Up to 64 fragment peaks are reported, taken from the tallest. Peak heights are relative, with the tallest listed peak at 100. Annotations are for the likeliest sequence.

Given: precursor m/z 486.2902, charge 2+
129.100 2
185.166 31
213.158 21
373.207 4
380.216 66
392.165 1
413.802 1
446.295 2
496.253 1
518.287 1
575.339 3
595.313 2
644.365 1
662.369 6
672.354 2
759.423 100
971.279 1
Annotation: y(1)-H2O 129.100 | a(2) 185.166 | b(2) 213.158 | y(7)^2+ 380.216 | y(4) 446.295 | y(5) 575.339 | y(6)-H2O 644.365 | y(6) 662.369 | y(7) 759.423
Peptide: IVPSEVTVK
Confidence in the match: 99%
Close rivals: none
Formula: C44H78N10O14; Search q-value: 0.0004; Observed mass: 970.566 Da

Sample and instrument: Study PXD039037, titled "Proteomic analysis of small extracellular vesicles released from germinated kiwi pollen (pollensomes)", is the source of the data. The material is from Actinidia chinensis. Recorded for this sample: material: extracellular vesicles from pollen; treatment: germinated pollen; medium: germination medium (10% sucrose, boric acid, calcium nitrate). Digestion enzyme: trypsin. These spectra were measured on TripleTOF 6600.